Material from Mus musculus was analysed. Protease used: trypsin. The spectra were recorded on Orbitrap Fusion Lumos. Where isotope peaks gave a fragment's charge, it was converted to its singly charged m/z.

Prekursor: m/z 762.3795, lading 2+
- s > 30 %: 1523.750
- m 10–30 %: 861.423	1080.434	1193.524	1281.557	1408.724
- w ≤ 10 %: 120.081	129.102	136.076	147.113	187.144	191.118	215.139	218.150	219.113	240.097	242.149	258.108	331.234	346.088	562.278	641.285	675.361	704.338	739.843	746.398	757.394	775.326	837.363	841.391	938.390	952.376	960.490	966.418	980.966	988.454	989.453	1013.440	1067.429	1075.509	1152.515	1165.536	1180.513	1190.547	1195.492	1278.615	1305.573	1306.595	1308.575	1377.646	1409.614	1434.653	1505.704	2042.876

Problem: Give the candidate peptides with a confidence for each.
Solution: DMRQEYEQLIAK - 99%

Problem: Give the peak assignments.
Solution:
  129.102 y1-H2O+
  136.076 Imm-Y
  147.113 y1+
  218.150 y2+
  331.234 y3+
  952.376 b7+
  1080.434 b8+
  1165.536 a9+
  1193.524 b9+
  1377.646 b11+
  1408.724 y11+
  1523.750 precursor+

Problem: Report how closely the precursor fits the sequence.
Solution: The computed m/z is 762.3798; the error is therefore -0.3 ppm.

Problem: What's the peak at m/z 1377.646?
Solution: The identity of the m/z 1377.646 peak is b11+: the first 11 residues (DMRQEYEQLIA), charge 1+.

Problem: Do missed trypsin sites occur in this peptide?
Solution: The count is 1, after R3.